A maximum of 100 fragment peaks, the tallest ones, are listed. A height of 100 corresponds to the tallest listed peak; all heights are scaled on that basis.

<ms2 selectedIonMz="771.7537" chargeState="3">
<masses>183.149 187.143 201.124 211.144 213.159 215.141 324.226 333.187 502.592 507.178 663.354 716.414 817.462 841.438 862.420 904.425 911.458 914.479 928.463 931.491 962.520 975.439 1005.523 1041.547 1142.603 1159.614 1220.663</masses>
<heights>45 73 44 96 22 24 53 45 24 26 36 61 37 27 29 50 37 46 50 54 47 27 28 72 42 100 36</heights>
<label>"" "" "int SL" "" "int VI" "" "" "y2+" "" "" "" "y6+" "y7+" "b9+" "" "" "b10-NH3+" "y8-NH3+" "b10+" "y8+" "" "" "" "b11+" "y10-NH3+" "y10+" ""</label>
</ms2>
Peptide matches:
1. GAEN[Deamidated]GKVIASLIDLNTGNVLWK (prob. 0.75)
Neutral mass: 2312.239 Da

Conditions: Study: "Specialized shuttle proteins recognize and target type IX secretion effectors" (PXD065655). The analysed material came from Flavobacterium johnsoniae. Sample conditions: strain: CJ1827 (streptomycin-resistant derivative of ATCC 17061); material: cell lysate; medium: Casitone Yeast Extract (CYE); extract: anti-GFP co-immunoprecipitation after DSSO cross-linking. Digestion: trypsin. Spectra from Q Exactive Plus. Multiply charged fragments may be listed at their singly charged m/z, since the data were charge-deconvoluted.